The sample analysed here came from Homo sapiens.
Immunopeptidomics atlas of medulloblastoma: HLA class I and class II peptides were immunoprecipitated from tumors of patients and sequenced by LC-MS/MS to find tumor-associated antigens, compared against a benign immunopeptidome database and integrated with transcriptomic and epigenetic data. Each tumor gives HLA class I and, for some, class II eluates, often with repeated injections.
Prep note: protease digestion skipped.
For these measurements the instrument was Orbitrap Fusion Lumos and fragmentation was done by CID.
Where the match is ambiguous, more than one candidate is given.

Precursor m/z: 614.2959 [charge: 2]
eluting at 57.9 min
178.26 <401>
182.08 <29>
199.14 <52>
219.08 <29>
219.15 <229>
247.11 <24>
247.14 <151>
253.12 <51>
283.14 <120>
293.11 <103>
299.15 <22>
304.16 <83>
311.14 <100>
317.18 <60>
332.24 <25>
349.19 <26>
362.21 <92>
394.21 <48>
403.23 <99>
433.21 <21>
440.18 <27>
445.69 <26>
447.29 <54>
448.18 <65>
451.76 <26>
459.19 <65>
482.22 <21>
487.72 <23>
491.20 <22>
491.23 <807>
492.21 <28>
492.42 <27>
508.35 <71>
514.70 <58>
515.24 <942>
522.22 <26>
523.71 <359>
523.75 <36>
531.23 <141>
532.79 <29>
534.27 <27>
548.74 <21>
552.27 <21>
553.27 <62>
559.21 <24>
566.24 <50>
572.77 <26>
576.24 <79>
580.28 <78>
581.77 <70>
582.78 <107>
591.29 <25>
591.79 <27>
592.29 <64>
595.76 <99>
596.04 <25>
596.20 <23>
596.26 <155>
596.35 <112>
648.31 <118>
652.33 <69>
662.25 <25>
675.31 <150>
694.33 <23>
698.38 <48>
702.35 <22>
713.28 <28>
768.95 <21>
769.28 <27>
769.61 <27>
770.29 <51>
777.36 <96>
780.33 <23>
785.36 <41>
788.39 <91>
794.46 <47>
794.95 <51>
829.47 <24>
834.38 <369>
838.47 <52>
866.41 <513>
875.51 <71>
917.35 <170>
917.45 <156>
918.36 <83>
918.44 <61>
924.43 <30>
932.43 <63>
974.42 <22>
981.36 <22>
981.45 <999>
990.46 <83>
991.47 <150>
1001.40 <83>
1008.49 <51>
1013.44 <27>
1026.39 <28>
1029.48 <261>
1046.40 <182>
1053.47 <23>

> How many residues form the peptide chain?
Peptide length = 10 residues.

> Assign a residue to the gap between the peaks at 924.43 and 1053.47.
The observed gap, 129.04, agrees with the residue mass of glutamate (E), 129.04.

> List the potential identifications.
FVFGENMVER
Estimated probability: 99%

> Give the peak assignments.
219.15 (a2), 247.14 (b2), 304.16 (y2), 394.21 (b3), 403.23 (y3), 433.21 (internal-VFGE), 448.18 (internal-FGEN), 482.22 (y8-H2O²⁺), 491.23 (y8²⁺), 534.27 (y4), 580.28 (b5), 648.31 (y5), 777.36 (y6), 834.38 (y7), 924.43 (b8), 981.45 (y8), 1053.47 (b9)

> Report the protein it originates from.
Ran-binding protein 3-like (RANBP3L, Q86VV4), residues 212 to 221.

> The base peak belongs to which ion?
For m/z 981.45, the assignment is y8: the last 8 residues (FGENMVER), charge 1+.

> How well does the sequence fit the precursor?
The calculated value is m/z 614.2950, and the resulting error is +1.5 ppm.

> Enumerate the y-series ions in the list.
y2, y3, y4, y5, y6, y7 and y8.